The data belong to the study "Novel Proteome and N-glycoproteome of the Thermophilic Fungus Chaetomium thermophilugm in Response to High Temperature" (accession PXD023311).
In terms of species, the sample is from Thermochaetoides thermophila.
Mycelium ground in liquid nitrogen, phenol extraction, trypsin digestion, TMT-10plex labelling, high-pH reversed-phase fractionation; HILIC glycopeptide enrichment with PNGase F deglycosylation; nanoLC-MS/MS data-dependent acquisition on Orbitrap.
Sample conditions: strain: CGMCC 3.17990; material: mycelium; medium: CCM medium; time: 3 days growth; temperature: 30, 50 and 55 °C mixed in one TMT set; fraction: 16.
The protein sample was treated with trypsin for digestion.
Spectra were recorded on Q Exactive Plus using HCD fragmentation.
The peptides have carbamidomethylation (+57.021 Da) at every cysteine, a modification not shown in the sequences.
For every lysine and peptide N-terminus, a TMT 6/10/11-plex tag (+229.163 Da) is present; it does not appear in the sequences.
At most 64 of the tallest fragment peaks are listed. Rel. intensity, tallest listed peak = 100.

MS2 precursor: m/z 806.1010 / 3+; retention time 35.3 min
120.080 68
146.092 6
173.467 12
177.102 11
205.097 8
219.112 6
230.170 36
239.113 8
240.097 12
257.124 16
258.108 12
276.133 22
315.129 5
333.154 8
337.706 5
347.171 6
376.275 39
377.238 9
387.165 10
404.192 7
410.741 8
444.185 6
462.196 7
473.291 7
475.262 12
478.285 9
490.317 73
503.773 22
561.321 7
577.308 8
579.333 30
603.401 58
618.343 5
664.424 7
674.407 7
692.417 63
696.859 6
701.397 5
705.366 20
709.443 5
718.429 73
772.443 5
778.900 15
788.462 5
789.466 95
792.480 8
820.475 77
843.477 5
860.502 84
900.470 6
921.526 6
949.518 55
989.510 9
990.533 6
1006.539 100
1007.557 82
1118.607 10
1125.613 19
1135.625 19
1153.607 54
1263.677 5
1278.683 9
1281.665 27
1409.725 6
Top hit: FTTLQEGFQQFAADLNK (prob. 99%)
Mods: only the fixed ones; Calculated mass: 2415.2840 Da; Mass error: -1.2 ppm; Share of listed intensity explained: 82%; Cleavages seen: 16 of 16; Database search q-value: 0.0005; Protein match: Cyclin dependent-like protein (CTHT_0002560, G0RZD3); Protein's organism: Chaetomium thermophilum
Peak annotations: 376.275 -> y1 | 490.317 -> y2 | 603.401 -> y3 | 718.429 -> y4 | 789.466 -> y5 | 860.502 -> y6 | 1135.625 -> y8 | 1263.677 -> y9 | 377.238 -> b1 | 478.285 -> b2 | 579.333 -> b3 | 692.417 -> b4 | 820.475 -> b5 | 949.518 -> b6 | 1006.539 -> b7 | 1153.607 -> b8 | 1281.665 -> b9 | 1409.725 -> b10 | 473.291 -> y2-NH3 | 701.397 -> y4-NH3 | 772.443 -> y5-NH3 | 843.477 -> y6-NH3 | 1118.607 -> y8-NH3 | 561.321 -> b3-H2O | 674.407 -> b4-H2O | 989.510 -> b7-NH3 | 664.424 -> a4 | 792.480 -> a5 | 921.526 -> a6 | 1125.613 -> a8 | 177.102 -> GF-CO internal | 205.097 -> GF internal | 219.112 -> FA internal | 240.097 -> QE-H2O internal | 257.124 -> QQ internal | 258.108 -> QE internal | 276.133 -> FQ internal | 315.129 -> QEG internal | 333.154 -> GFQ internal | 347.171 -> QFA internal | 404.192 -> FQQ internal | 462.196 -> QEGF internal | 120.080 -> imm(F) | 230.170 -> intact tag